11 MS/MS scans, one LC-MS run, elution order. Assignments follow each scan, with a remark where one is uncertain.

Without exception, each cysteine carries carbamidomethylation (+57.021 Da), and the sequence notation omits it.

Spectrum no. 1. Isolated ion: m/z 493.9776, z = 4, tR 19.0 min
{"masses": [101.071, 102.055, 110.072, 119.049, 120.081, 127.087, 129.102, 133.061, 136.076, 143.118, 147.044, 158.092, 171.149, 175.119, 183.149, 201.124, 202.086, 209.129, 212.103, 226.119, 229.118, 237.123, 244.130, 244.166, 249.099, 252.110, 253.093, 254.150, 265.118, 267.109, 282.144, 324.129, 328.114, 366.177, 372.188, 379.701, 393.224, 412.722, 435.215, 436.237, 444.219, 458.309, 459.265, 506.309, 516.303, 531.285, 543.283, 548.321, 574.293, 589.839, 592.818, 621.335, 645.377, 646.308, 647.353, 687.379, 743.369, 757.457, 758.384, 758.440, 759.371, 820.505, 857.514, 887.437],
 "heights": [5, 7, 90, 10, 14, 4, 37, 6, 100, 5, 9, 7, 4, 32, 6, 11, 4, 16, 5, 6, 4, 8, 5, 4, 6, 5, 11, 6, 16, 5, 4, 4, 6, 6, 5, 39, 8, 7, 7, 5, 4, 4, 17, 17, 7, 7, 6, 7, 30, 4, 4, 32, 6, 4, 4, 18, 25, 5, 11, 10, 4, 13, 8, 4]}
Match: YEGEHNTFGNHIDNAVR
Posterior probability: 90%
Modifications: none
Molecular formula: C84H121N27O29
Bonds covered: 5 of 16
Peak annotations:
mz,ion
102.055,E immonium
110.072,H immonium
120.081,F immonium
136.076,Y immonium
158.092,y1-NH3
175.119,y1
201.124,internal ID-CO
229.118,internal ID
249.099,internal EH-H2O
252.110,internal HN
265.118,a2
267.109,internal EH
324.129,internal GEH
366.177,internal HID
412.722,y7++
459.265,y4
574.293,y5
687.379,y6

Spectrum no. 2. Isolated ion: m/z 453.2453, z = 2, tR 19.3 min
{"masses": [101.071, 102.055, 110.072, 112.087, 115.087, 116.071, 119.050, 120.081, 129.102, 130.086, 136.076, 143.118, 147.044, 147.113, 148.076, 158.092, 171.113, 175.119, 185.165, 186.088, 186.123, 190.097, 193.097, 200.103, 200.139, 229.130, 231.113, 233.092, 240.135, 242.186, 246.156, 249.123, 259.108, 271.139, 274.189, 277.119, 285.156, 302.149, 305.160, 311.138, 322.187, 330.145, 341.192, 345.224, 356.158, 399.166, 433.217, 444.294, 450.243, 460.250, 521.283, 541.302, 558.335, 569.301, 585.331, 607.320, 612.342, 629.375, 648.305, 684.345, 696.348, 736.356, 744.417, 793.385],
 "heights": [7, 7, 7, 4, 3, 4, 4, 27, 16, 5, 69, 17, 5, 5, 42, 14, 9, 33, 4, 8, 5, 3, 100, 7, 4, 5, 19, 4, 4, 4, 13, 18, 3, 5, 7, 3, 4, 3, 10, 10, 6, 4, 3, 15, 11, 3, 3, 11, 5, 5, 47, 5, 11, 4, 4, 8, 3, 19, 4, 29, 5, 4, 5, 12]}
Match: EFANVVAR
Posterior probability: 98%
Modifications: none
Molecular formula: C40H64N12O12
Bonds covered: 6 of 7
Peak annotations:
mz,ion
102.055,a1
112.087,R-NH3 immonium
120.081,F immonium
158.092,y1-NH3
175.119,y1
229.130,y2-NH3
246.156,y2
249.123,a2
259.108,b2-H2O
277.119,b2
285.156,internal ANV
330.145,b3-H2O
345.224,y3
444.294,y4
558.335,y5
612.342,y6-NH3
629.375,y6

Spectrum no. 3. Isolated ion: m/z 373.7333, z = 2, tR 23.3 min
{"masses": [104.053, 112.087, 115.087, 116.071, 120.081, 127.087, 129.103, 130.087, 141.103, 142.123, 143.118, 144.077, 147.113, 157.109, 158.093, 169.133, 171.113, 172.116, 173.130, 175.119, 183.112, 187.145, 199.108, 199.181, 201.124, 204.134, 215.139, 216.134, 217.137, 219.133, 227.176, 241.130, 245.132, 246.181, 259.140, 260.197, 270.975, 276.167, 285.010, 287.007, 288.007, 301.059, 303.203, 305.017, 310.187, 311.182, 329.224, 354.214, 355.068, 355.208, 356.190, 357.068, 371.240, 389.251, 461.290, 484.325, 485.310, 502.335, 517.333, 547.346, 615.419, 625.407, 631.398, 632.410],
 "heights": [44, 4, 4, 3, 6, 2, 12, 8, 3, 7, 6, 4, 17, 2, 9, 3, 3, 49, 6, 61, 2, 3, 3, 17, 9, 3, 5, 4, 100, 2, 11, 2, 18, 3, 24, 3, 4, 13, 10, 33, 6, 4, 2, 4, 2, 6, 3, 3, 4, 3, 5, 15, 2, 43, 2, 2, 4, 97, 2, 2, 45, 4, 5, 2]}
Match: unknown

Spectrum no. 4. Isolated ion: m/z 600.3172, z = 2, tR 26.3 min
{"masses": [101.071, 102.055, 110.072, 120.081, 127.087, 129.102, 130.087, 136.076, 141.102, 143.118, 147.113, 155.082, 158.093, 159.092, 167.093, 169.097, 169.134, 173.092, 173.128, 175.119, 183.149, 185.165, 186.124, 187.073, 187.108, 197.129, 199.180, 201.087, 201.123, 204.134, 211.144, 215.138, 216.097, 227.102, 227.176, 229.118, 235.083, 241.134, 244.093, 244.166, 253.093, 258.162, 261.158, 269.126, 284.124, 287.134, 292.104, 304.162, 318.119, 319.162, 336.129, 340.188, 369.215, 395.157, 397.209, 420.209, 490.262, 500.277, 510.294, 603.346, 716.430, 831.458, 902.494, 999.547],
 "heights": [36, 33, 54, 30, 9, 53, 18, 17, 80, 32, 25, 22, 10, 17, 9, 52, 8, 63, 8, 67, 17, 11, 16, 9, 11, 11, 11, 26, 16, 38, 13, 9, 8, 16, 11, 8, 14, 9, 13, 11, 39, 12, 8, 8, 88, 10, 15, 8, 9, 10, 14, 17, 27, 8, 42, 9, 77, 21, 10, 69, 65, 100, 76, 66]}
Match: AEPADLISVER
Posterior probability: 99%
Modifications: none
Molecular formula: C51H86N14O19
Bonds covered: 8 of 10
Peak annotations:
mz,ion
102.055,E immonium
158.093,y1-NH3
173.092,a2
175.119,y1
201.087,b2
284.124,internal PAD
287.134,y2-NH3
304.162,y2
397.209,internal PADL
490.262,y4
500.277,y9++
510.294,internal PADLI
603.346,y5
716.430,y6
831.458,y7
902.494,y8
999.547,y9

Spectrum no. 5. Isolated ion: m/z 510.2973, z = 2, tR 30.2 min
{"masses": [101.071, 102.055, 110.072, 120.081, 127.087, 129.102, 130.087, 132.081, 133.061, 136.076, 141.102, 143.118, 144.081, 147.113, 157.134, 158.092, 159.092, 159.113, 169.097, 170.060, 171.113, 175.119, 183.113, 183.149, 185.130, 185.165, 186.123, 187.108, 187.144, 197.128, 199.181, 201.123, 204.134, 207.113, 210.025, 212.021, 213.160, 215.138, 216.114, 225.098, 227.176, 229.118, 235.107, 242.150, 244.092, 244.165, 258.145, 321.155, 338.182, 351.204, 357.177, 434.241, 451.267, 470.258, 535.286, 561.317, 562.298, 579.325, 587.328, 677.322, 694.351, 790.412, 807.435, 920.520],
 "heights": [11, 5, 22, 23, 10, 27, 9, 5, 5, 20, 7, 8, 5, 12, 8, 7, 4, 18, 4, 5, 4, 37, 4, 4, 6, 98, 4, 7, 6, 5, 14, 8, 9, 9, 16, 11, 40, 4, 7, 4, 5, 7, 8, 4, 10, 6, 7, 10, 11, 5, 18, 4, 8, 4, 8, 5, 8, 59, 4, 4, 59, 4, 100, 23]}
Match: VLLDQLYR
Posterior probability: 99%
Modifications: none
Molecular formula: C47H78N12O13
Bonds covered: 7 of 7
Peak annotations:
mz,ion
101.071,Q immonium
136.076,Y immonium
158.092,y1-NH3
175.119,y1
185.165,a2
199.181,internal LL-CO
201.123,internal LD-CO
213.160,b2
227.176,internal LL
229.118,internal LD
242.150,internal QL
244.092,internal DQ
321.155,y2-NH3
338.182,y2
357.177,internal LDQ
434.241,y3-NH3
451.267,y3
470.258,internal LLDQ
561.317,y4-H2O
562.298,y4-NH3
579.325,y4
677.322,y5-NH3
694.351,y5
790.412,y6-NH3
807.435,y6
920.520,y7

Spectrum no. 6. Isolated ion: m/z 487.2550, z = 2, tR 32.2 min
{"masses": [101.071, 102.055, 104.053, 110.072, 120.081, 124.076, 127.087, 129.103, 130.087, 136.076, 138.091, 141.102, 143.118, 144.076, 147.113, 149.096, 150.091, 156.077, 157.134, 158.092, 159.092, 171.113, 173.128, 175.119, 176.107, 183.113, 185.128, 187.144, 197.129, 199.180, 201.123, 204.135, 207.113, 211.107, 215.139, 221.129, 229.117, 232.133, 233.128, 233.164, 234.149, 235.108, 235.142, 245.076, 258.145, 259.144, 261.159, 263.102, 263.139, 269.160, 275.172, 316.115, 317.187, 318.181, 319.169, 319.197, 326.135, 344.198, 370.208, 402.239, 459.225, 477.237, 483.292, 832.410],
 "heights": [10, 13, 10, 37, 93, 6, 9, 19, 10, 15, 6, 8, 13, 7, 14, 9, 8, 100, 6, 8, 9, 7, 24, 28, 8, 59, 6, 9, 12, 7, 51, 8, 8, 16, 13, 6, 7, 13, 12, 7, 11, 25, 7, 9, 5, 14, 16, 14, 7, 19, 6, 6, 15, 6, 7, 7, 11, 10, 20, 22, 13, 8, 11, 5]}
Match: not identified

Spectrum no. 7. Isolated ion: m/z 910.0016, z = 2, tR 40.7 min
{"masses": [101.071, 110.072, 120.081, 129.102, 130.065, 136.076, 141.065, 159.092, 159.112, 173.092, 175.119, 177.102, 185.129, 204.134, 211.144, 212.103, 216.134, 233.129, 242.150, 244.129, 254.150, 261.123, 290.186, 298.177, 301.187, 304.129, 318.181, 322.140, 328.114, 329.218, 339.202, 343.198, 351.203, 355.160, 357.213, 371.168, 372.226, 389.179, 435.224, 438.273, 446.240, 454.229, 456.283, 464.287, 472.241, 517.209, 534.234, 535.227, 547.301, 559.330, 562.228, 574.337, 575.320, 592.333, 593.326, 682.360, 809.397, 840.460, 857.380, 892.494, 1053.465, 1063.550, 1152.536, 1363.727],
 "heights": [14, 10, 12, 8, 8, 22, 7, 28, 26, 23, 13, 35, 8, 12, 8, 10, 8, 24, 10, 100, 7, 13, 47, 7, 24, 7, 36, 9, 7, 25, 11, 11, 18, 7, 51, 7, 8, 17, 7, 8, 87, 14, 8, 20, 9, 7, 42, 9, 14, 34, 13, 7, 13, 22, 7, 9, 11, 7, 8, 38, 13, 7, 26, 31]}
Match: TAALVPSSTVPLFYAPGK
Posterior probability: 95%
Modifications: none
Molecular formula: C86H135N19O24
Bonds covered: 9 of 17
Protein match: Efflux transporter periplasmic adaptor subunit (A1356_12205, A0AA91I5A6)
Peak annotations:
mz,ion
120.081,F immonium
129.102,y1-H2O
136.076,Y immonium
173.092,b2
204.134,y2
216.134,a3
244.129,b3
298.177,internal TVP
301.187,y3
329.218,a4
339.202,b4-H2O
357.213,b4
372.226,y4
438.273,b5-H2O
456.283,b5
472.241,internal PSSTV
682.360,y6
892.494,y8
1363.727,y13

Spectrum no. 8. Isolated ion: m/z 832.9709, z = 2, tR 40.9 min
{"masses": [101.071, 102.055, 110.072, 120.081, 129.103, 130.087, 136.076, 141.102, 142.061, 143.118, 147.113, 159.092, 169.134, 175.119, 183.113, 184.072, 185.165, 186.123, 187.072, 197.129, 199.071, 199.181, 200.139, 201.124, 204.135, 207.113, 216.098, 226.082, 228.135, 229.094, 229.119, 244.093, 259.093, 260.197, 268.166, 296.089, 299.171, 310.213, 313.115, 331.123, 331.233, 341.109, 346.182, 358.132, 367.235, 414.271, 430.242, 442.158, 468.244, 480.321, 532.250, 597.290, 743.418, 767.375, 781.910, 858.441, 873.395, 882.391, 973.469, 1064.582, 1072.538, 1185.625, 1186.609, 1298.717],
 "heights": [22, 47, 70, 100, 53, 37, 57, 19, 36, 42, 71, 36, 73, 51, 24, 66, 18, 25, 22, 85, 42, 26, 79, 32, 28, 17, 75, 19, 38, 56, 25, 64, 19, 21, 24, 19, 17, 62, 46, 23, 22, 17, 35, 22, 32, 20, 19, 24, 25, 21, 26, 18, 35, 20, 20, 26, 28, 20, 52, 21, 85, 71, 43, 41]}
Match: GLPVLIVDDNNINLR
Posterior probability: 99%
Modifications: none
Molecular formula: C73H125N21O23
Bonds covered: 8 of 14
Peak annotations:
mz,ion
143.118,a2
175.119,y1
268.166,b3
367.235,b4
480.321,b5
743.418,y6
858.441,y7
973.469,y8
1072.538,y9
1185.625,y10
1298.717,y11

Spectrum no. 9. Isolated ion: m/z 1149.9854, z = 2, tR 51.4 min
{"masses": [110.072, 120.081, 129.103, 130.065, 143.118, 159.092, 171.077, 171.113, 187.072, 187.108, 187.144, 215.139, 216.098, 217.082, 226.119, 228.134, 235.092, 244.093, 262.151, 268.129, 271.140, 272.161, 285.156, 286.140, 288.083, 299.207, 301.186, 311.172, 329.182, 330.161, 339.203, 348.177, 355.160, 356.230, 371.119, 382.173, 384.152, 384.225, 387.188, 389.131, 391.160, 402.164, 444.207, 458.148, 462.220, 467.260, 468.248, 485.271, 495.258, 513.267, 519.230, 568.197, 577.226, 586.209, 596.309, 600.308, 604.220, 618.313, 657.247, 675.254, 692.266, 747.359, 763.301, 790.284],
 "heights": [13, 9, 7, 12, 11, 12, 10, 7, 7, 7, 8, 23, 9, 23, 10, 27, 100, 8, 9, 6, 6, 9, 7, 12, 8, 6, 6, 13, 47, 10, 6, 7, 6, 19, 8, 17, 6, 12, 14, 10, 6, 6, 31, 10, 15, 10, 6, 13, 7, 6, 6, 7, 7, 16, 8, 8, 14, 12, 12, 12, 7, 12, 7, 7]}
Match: GDDTSGAADFENWSVEGVGGLTD
Posterior probability: 90%
Modifications: none
Molecular formula: C96H139N25O41
Bonds covered: 10 of 22
Protein match: Uncharacterized protein (A1507_13900, A0A177NBX9)
Peak annotations:
mz,ion
120.081,F immonium
143.118,internal GL-CO
159.092,W immonium
171.113,internal GL
187.072,internal AD
187.108,internal SV
187.144,internal LT-CO
215.139,internal LT
216.098,internal SGA
217.082,y2-H2O
228.134,internal GGL
235.092,y2
244.093,internal EN
268.129,internal VEG-H2O
271.140,internal GVGG
272.161,internal GLT
286.140,internal VEG
288.083,b3
329.182,internal GGLT
348.177,y3
371.119,b4-H2O
387.188,y4-H2O
389.131,b4
391.160,internal FEN
444.207,y5-H2O
458.148,b5-H2O
462.220,y5
586.209,b7-H2O
604.220,b7
618.313,y7
657.247,b8-H2O
675.254,b8
747.359,y8
790.284,b9

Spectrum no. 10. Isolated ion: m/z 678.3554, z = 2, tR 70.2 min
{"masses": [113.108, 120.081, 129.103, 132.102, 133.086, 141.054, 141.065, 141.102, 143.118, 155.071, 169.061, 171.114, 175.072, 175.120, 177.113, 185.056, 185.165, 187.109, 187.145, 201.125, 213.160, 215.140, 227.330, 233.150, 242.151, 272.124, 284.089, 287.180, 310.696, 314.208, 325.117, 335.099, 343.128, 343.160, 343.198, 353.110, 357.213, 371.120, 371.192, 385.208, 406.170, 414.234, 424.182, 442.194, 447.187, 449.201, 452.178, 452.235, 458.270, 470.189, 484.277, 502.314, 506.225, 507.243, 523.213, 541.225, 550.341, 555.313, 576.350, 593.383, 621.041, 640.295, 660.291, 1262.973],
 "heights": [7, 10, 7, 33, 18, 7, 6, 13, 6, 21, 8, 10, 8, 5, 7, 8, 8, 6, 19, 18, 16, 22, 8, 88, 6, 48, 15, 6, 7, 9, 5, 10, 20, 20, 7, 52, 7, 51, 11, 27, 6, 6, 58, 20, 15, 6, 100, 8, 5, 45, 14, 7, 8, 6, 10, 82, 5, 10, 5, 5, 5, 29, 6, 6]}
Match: (pyro)-QGDSVAVGDVLVTL
Posterior probability: 95%
Modifications: cyclisation to pyroglutamate on the N-terminus
Molecular formula: C59H98N14O22
Bonds covered: 8 of 13
Peak annotations:
mz,ion
132.102,y1
141.065,a2
143.118,internal VA-CO
169.061,b2
171.114,internal VA
185.165,internal VL-CO
187.109,internal SV
201.125,internal VT
213.160,internal VL
215.140,y2-H2O
233.150,y2
272.124,internal VGD
284.089,b3
314.208,y3-H2O
343.128,a4
343.160,internal AVGD
353.110,b4-H2O
357.213,internal SVAV
371.120,b4
371.192,internal VGDV
385.208,internal GDVL
442.194,a5
452.178,b5-H2O
470.189,b5
523.213,b6-H2O
541.225,b6
640.295,b7

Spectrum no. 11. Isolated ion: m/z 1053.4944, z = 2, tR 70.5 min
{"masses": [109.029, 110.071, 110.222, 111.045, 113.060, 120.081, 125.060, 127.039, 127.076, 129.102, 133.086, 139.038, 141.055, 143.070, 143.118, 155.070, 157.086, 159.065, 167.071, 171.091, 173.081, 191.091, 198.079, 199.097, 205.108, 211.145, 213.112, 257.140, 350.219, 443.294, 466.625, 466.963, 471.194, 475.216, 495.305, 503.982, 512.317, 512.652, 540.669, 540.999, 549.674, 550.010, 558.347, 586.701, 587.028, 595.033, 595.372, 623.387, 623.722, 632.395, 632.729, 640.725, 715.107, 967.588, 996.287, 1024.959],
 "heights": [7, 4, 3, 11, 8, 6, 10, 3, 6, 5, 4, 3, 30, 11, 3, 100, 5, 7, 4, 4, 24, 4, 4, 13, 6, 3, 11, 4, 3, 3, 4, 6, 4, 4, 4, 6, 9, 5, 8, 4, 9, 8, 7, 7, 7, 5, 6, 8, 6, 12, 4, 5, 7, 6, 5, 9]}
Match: unassigned

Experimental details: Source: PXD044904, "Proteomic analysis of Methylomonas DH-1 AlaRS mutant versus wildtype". The sample is from Methylomonas sp. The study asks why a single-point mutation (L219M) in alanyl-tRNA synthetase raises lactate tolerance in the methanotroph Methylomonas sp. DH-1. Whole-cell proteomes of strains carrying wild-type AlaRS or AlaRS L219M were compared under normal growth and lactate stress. For digestion, trypsin was used. Fragmentation was carried out by HCD, with Q Exactive Plus as the instrument.